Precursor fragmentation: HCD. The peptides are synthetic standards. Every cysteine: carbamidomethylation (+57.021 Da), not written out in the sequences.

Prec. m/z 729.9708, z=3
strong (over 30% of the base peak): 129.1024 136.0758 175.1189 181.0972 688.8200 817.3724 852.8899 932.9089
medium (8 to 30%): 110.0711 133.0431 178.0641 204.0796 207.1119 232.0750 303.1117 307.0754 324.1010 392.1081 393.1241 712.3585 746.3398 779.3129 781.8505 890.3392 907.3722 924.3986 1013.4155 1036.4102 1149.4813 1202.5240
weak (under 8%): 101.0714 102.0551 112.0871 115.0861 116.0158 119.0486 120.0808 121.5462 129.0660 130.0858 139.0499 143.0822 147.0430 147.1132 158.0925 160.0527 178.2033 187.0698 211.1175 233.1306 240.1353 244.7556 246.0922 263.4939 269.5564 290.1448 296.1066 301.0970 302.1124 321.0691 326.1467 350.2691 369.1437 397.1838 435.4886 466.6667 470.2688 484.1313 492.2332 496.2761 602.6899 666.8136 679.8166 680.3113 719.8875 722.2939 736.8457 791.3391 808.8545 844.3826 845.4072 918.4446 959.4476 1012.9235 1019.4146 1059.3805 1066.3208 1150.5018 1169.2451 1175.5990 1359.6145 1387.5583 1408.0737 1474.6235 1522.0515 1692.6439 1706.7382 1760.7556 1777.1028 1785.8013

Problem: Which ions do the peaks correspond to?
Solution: 175.1189: y(1) +R; 290.1448: y(2) +D; 722.2939: y(6); 779.3129: y(7) +G; 907.3722: y(8) +Q; 1036.4102: y(9) +E; 1149.4813: y(10) +L; 688.8200: y(12)^2+ +AR; 746.3398: y(13)^2+ +D; 781.8505: y(14)^2+ +A; 817.3724: y(15)^2+ +A; 852.8899: y(16)^2+ +A; 932.9089: y(17)^2+ +C; 1012.9235: y(18)^2+ +C; 324.1010: b(2) +YC; 484.1313: b(3) +C; 158.0925: y(1)-NH3; 890.3392: y(8)-NH3; 1359.6145: y(12)-NH3; 679.8166: y(12)-H2O^2+; 680.3113: y(12)-NH3^2+; 1474.6235: y(13)-NH3; 808.8545: y(15)-NH3^2+; 844.3826: y(16)-NH3^2+; 924.3986: y(17)-NH3^2+; 296.1066: a(2); 115.0861: internal-AA-CO; 143.0822: internal-AA; 187.0698: internal-AD; 204.0796: internal-CA-CO; 232.0750: internal-CA; 303.1117: internal-CAA; 321.0691: internal-CC; 392.1081: internal-CCA; 470.2688: internal-ARLE; 101.0714: Imm-Q; 102.0551: Imm-E; 112.0871: Imm-R-NH3; 133.0431: Imm-C(cam); 136.0758: Imm-Y

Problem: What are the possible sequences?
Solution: {"YCCAAADARLEQGGCTNDR": "99%"}

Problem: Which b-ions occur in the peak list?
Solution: b2 and b3.